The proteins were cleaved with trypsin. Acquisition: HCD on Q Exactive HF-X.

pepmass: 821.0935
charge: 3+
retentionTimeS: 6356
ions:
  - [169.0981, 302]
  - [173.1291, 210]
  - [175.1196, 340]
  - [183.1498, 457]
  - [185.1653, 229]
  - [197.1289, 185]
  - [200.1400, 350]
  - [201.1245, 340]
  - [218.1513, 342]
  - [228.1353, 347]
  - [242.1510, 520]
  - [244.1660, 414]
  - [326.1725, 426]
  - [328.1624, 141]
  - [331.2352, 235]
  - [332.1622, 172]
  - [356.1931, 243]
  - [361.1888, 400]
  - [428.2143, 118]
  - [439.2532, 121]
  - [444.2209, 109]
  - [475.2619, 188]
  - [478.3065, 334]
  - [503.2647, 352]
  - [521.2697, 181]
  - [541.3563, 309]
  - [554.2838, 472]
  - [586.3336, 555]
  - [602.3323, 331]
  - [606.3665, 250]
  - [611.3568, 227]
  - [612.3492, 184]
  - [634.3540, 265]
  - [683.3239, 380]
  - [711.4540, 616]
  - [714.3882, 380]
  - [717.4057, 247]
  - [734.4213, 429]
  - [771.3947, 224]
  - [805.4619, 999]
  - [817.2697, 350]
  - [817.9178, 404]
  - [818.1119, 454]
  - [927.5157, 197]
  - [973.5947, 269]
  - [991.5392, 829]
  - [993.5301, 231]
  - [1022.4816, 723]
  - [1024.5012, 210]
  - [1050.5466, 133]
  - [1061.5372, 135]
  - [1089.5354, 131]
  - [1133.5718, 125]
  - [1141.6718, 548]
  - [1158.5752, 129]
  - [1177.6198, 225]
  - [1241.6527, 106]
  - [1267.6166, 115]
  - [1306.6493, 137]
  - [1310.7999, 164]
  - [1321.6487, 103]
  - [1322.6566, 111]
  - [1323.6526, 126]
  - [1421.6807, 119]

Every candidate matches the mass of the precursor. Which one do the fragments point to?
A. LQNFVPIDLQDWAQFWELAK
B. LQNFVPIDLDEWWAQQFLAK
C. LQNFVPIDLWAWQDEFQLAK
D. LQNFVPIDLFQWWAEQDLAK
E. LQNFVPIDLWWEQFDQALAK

Option: B; peptide: LQNFVPIDLDEWWAQQFLAK. Matched b and y fragment ions: 7 for A, 14 for B, 8 for C, 7 for D and 7 for E.

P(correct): 0.99
Fragment ions: 200.1400 [y2-H2O], 201.1245 [y2-NH3], 218.1513 [y2], 242.1510 [b2], 326.1725 [int PID], 328.1624 [int AQQ], 331.2352 [y3], 356.1931 [b3], 361.1888 [int NFV], 478.3065 [y4], 503.2647 [b4], 554.2838 [int PIDLD], 602.3323 [b5], 606.3665 [y5], 683.3239 [int PIDLDE], 717.4057 [y6-NH3], 734.4213 [y6], 805.4619 [y7], 991.5392 [y8], 1177.6198 [y9], 1267.6166 [b11-NH3], 1306.6493 [y10], 1421.6807 [y11]